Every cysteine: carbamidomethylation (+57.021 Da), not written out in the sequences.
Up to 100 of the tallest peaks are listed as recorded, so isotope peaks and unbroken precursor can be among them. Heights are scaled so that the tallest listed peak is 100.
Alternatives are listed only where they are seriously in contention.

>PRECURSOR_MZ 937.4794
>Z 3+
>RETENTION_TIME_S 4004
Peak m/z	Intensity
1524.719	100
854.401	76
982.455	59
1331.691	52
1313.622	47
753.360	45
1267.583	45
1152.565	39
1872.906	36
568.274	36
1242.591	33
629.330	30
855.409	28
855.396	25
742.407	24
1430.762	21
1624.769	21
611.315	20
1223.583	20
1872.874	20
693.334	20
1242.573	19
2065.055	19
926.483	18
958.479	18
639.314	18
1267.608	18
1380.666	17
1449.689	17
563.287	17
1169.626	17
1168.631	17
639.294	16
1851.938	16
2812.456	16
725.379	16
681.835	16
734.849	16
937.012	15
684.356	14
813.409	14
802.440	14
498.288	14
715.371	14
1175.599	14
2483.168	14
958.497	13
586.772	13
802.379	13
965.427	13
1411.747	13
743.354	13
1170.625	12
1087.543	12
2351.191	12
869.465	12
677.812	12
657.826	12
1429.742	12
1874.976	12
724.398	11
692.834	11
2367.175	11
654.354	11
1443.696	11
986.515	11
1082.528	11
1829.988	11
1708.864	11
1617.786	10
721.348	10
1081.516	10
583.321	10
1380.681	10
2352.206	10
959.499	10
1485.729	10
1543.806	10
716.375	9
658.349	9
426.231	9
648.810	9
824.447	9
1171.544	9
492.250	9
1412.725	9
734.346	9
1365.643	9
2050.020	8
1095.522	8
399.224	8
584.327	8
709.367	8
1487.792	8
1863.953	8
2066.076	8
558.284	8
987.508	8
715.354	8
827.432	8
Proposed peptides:
* GVSSLNALTDPLYVIDGLQTNATEYR (0.99)
Modified residues: none | Calculated mass: 2809.4134 Da | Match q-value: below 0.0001
Identified fragments:
ion	m/z
int(IDGL)	399.224
b5-H2O	426.231
b6	558.284
y4	568.274
b7-H2O	611.315
b7	629.330
y5	639.314
y12-H2O++	681.835
b8-H2O	724.398
b8-NH3	725.379
b8	742.407
y6	753.360
y14-NH3++	813.409
y7	854.401
y7 iso1	855.409
b10	958.479
y8-NH3	965.427
y8	982.455
y19-H2O++	1082.528
y9	1095.522
y10	1152.565
b12	1168.631
b12 iso1	1169.626
b12 iso2	1170.625
y21-NH3++	1175.599
y11	1267.583
b13	1331.691
y12	1380.681
b14-H2O	1412.725
b14	1430.762
b15	1543.806
y14-H2O	1624.769
y21	2367.175

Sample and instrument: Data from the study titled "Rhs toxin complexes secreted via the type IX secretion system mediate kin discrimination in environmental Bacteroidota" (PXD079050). The sample analysed here came from Chryseobacterium nematophagum. Sample conditions: material: culture supernatant (secreted proteins); genotype: wild type; time: overnight culture; extract: TCA precipitation. Peptides were generated by digestion with trypsin. The measurements were made on timsTOF HT.